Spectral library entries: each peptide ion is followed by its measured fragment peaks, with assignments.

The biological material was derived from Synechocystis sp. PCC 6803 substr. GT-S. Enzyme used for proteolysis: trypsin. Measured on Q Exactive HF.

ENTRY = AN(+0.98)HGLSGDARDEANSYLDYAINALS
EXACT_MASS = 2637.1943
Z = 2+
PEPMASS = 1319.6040
| Peak m/z | relative abundance | annotation |
| ----- | ----- | ----- |
| 1061.459 | 999 | b20^2+ |
| 1210.548 | 955 | b23^2+ |
| 1118.004 | 546 | b21^2+ |
| 1311.103 | 531 | parent-NH3^2+ |
| 1267.095 | 490 | b24^2+ |
| 1175.027 | 488 | b22^2+ |
| 944.909 | 467 | b18^2+ isotope |
| 1025.942 | 450 | b19^2+ |
| 1887.842 | 378 | b18 |
| 944.406 | 366 | b18^2+ |
| 1888.815 | 349 |  |
| 299.171 | 297 | int AIN |
| 1202.039 | 295 | b23-NH3^2+ |
| 753.313 | 267 | b8 |
| 1259.070 | 236 |  |
| 1772.788 | 227 | b17 |
| 1310.614 | 215 | parent-H2O^2+ |
| 324.129 | 199 | b3 |
| 1052.457 | 183 | b20-H2O^2+ |
| 1258.587 | 182 | b24-NH3^2+ |
| 1885.891 | 179 | y17 |
| 1166.506 | 164 | b22-NH3^2+ |
| 1659.694 | 146 | b16 |
| 1201.527 | 144 | b23-H2O^2+ |
| 494.236 | 143 | b5 |
| 2050.894 | 139 | b19 |
| 935.902 | 137 | b18-NH3^2+ |
| 886.899 | 135 | b17^2+ |
| 1259.555 | 133 |  |
| 370.209 | 129 | int AINA |
| 1253.586 | 128 |  |
| 1017.443 | 122 | b19-NH3^2+ |
| 2235.946 | 122 |  |
| 1302.095 | 121 |  |
| 533.271 | 120 |  |
| 1322.075 | 119 |  |
| 1409.615 | 118 | b14 |
| 2121.907 | 117 | b20 |
| 2145.972 | 116 |  |
| 2052.854 | 112 |  |
Estimated confidence: probable, 95%